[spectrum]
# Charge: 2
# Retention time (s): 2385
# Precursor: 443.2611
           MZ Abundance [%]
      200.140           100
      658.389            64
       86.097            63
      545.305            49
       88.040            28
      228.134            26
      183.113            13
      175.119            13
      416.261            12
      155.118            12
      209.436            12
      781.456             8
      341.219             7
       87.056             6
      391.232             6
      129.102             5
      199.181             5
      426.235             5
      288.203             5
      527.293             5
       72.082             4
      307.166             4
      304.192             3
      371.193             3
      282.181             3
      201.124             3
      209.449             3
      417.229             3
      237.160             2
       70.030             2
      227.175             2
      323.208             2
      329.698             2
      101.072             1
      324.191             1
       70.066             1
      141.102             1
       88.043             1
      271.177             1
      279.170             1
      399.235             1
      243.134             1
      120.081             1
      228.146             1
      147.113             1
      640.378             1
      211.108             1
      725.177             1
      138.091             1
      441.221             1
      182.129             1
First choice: NLLEQLR 0.99
PTMs: none; Molecular formula: C38H68N12O12; Intensity explained: 74%; Bond coverage: 5 of 6; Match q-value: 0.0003; Organism: Synechocystis sp.; Neutral mass: 884.508 Da; Order not shown by the fragments: N1-L2
Identified fragments: 86.097 is Imm-L/I; 87.056 is a1; 101.072 is Imm-Q; 175.119 is y1; 199.181 is int. LL-CO; 200.140 is a2; 211.108 is b2-NH3; 227.175 is int. LL; 228.134 is b2; 243.134 is int. LE; 271.177 is y2-NH3; 288.203 is y2; 323.208 is b3-H2O; 324.191 is b3-NH3; 329.698 is y5²⁺; 341.219 is b3; 371.193 is int. LEQ; 399.235 is y3-NH3; 416.261 is y3; 527.293 is y4-H2O; 545.305 is y4; 640.378 is y5-H2O; 658.389 is y5

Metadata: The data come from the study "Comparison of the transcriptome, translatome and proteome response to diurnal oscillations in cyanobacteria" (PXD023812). The sample analysed here came from Synechocystis sp. PCC 6803 substr. GT-I. The sample: strain: PCC 6803 substrain GT-I; material: cells; medium: BG-11; setting: turbidostat photobioreactor, artificial day-night light regime, 7% CO2. Peptides were generated by digestion with trypsin. The instrument in this experiment was Q Exactive HF; ions were fragmented by HCD.